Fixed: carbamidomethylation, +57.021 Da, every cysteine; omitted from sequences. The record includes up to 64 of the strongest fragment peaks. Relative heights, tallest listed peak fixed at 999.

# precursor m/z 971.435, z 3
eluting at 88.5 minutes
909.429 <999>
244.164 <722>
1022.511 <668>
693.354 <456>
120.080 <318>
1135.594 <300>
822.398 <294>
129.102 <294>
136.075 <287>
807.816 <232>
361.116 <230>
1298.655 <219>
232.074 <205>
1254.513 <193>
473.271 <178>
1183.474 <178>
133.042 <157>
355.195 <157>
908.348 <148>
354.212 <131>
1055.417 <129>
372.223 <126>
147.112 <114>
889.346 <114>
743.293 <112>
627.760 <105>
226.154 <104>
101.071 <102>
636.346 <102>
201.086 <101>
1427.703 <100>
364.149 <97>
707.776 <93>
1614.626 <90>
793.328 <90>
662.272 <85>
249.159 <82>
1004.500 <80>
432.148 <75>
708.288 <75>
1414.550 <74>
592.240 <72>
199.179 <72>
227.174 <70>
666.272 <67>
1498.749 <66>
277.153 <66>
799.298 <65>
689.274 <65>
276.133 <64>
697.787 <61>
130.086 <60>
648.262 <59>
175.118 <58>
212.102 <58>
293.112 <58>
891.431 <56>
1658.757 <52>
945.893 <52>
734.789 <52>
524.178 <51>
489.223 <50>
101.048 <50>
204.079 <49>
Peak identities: 147.112 = y(1), 244.164 = y(2), 372.223 = y(3), 473.271 = y(4), 693.354 = y(6), 822.398 = y(7), 909.429 = y(8), 1022.511 = y(9), 1135.594 = y(10), 1298.655 = y(11), 1427.703 = y(12), 1498.749 = y(13), 1658.757 = y(14), 793.328 = b(6), 908.348 = b(7), 1055.417 = b(8), 1183.474 = b(9), 592.240 = b(9)^2+, 1254.513 = b(10), 627.760 = b(10)^2+, 1414.550 = b(11), 707.776 = b(11)^2+, 743.293 = b(12)^2+, 1614.626 = b(13), 807.816 = b(13)^2+, 889.346 = b(14)^2+, 945.893 = b(15)^2+, 129.102 = y(1)-H2O, 130.086 = y(1)-NH3, 226.154 = y(2)-H2O, 354.212 = y(3)-H2O, 355.195 = y(3)-NH3, 1004.500 = y(9)-H2O, 120.080 = b(2)-H2O^2+, 734.789 = b(12)-NH3^2+, 799.298 = b(13)-NH3^2+, 199.179 = internal-LI-CO, 201.086 = internal-AE, 204.079 = internal-AC-CO, 227.174 = internal-LI, 232.074 = internal-AC, 249.159 = internal-YL-CO, 276.133 = internal-FQ, 277.153 = internal-YL, 293.112 = internal-EY, 361.116 = internal-CAE, 364.149 = internal-AEY, 524.178 = internal-CAEY, 101.071 = Imm-Q, 133.042 = Imm-C(cam), 136.075 = Imm-Y
Proposed peptide: KQNCFDDFQACAEYLISEGYTQPK
Assignment confidence: high, 99%
PTMs: only the fixed ones; Chemical formula: C127H186N32O43S2; Cleavages seen: 17 of 23; Precursor neutral mass: 2911.283 Da

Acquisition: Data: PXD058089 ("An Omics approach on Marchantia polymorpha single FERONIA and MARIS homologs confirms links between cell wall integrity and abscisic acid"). Origin (species): Marchantia polymorpha. Digestion was done with trypsin. These are HCD spectra acquired on Q Exactive Plus.